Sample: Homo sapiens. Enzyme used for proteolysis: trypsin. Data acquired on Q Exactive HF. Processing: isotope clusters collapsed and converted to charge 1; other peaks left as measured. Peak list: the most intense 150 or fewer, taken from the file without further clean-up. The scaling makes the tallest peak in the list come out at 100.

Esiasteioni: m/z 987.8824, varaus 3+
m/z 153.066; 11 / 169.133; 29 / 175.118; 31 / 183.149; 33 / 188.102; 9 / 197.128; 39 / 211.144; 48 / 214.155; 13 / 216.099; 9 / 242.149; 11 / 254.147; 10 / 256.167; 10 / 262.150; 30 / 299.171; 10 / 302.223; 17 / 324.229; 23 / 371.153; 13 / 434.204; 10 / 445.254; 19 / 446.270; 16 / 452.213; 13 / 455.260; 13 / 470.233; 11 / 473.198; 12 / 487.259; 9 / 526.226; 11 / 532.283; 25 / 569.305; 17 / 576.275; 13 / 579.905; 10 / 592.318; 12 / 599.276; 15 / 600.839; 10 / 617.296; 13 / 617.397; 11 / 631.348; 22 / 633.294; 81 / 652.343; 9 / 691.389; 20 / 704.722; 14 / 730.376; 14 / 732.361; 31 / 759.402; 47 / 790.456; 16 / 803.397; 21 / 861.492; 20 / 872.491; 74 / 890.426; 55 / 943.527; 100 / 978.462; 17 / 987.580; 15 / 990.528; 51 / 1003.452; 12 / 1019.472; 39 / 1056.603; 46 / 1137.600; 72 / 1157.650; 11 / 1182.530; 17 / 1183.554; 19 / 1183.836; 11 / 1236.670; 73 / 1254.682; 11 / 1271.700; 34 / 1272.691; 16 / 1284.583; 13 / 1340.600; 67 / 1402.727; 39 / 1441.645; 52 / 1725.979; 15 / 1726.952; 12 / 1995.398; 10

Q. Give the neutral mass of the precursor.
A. (m/z − 1.00728) × 3 = 2960.625 Da.

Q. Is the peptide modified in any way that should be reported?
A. No, nothing to report.

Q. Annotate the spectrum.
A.
- 175.118: y1 +R
- 445.254: y4 +AQA
- 532.283: y5 +S
- 631.348: y6 +V
- 759.402: y7 +Q
- 872.491: y8 +I
- 943.527: y9 +A
- 1056.603: y10 +I
- 1157.650: y11 +T
- 1271.700: y12 +N
- 1402.727: y13 +M
- 1725.979: y16 +PLI
- 592.318: b5
- 691.389: b6 +V
- 790.456: b7 +V
- 861.492: b8 +A
- 990.528: b9 +E
- 1137.600: b10 +F
- 569.305: b10 2+
- 1236.670: b11 +V
- 1254.682: y12-NH3
- 487.259: b9-NH3 2+
- 169.133: int VP-CO
- 183.149: int PL-CO
- 197.128: int VP
- 211.144: int PL
- 214.155: int IQ-CO
- 242.149: int IQ
- 324.229: int PLI

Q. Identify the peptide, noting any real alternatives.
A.
1. LNIHNVVAEFVPLIMNTIAIQVSAQAR [confident]

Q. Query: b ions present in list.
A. b5, b6, b7, b8, b9, b10 and b11.

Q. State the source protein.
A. Transformation/transcription domain-associated protein (TRRAP, Q9Y4A5), residues 241 to 267.